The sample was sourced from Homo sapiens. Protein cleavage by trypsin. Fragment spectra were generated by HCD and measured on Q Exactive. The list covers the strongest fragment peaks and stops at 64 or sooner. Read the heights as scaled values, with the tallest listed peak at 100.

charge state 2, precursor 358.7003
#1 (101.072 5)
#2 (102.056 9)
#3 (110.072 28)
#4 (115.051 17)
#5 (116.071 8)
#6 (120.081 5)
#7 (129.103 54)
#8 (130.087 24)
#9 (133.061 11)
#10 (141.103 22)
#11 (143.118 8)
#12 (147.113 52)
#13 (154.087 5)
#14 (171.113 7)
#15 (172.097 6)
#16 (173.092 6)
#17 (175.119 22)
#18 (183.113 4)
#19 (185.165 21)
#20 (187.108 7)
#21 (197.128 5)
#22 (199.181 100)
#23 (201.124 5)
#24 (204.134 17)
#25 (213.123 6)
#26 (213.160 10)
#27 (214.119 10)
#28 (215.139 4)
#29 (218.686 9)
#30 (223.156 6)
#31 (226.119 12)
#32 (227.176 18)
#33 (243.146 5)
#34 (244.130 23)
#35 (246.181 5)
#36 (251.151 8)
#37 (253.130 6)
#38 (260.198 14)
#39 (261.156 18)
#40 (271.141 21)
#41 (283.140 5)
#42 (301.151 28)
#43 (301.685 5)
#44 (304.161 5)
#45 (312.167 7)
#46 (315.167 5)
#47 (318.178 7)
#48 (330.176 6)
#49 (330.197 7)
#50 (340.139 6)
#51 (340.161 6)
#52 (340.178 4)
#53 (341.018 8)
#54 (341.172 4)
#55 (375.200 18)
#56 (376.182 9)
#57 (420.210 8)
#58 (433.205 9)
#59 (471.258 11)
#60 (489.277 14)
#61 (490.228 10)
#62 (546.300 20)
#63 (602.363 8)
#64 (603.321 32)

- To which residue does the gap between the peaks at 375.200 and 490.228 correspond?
  A residue mass of 115.027, that of aspartate (D), matches the observed gap of 115.028.

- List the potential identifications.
  LLDGGNK
Certainty: 85%
Alternative assignments: ILDGGNK 10%

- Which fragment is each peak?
  - y1, 147.113
- y2, 261.156
- y3, 318.178
- y4, 375.200
- y5, 490.228
- b2, 227.176
- y1-H2O, 129.103
- y1-NH3, 130.087
- y2-H2O, 243.146
- y2-NH3, 244.130
- y3-NH3, 301.151
- a2, 199.181

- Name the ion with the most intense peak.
  The peak at m/z 199.181 belongs to a2, i.e. the first 2 residues (LL), charge 1+, minus CO.